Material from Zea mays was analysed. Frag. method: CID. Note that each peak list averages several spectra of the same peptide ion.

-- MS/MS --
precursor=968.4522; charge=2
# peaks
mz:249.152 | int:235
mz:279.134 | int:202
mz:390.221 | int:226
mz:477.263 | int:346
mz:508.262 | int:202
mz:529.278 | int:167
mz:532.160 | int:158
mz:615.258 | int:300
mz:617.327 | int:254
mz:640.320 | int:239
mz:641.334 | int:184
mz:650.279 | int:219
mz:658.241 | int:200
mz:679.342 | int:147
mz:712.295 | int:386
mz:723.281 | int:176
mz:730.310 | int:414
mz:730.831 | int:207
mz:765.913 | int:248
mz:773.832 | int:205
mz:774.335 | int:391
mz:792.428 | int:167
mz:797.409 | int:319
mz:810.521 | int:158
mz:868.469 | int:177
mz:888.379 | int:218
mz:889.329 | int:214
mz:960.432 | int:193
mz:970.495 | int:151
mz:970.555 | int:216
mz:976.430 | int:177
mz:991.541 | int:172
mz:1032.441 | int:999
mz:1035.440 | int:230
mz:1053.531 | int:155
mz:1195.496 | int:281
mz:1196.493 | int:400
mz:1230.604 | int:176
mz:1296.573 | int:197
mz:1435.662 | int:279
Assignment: YLLSYTYGSSVSDSEHK (confidence 0.90)
Mods: none
Monoisotopic mass: 1934.8898 Da
Matched intensity: 43%
Stretches of unproven order: Y1-L3, G8-S9, S10-S12, D13-K17
Fragment matches:
* 1032.441 = y10
* 730.310 = y13 2+
* 1196.493 = y11 13C
* 477.263 = b4
* 615.258 = y5
* 1195.496 = y11
* 640.320 = b5
* 249.152 = a2
* 390.221 = b3
* 888.379 = y8
* 773.832 = y14 2+
* 1296.573 = y12
* 641.334 = b5 13C